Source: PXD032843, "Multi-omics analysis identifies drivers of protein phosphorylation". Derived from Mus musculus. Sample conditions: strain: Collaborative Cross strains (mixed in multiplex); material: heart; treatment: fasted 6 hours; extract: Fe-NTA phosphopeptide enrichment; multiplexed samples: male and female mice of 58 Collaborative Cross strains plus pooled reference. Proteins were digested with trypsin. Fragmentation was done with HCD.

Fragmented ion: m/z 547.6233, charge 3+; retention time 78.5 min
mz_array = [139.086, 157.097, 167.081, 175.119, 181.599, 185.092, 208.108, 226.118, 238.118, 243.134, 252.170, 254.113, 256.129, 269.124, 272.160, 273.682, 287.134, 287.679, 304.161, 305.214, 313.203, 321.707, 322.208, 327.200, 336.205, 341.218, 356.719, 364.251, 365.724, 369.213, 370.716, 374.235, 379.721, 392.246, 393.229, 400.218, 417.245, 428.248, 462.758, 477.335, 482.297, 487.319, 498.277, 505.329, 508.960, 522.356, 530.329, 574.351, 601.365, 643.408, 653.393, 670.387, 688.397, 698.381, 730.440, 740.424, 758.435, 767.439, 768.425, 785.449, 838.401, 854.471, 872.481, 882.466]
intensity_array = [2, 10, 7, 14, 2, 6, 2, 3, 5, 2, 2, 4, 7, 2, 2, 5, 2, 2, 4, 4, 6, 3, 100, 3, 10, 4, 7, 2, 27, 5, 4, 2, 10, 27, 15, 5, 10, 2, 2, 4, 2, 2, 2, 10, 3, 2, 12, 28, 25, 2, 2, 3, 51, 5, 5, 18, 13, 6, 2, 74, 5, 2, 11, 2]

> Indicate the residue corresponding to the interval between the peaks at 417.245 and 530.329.
The peaks are 113.084 apart, matching leucine or isoleucine (L/I) with residue mass 113.084.

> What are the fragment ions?
y1 at 175.119 | y2 at 304.161 | y3 at 417.245 | y4 at 530.329 | y5 at 601.365 | y6 at 688.397 | y7 at 785.449 | y7++ at 393.229 | y8 at 872.481 | b1 at 392.246 | b2 at 505.329 | y2-NH3 at 287.134 | y3-NH3 at 400.218 | y6-H2O at 670.387 | y7-H2O at 767.439 | y7-NH3 at 768.425 | y8-H2O at 854.471 | b2-H2O at 487.319 | b3-H3PO4 at 574.351 | b5-H3PO4 at 758.435 | b5-H2O at 838.401 | a1 at 364.251 | a2 at 477.335 | int. PS-CO at 157.097 | int. PS-H2O at 167.081 | int. PS at 185.092 | int. PSA-H2O at 238.118 | int. LE at 243.134 | int. PSA at 256.129 | int. SAI at 272.160 | int. PSAI at 369.213 | int. PSAIL at 482.297 | intact tag at 305.214

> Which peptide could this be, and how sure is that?
* (tmtpro)-SIS(ph)PSPSAILER | almost certain, 99%

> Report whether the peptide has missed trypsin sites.
The peptide contains none.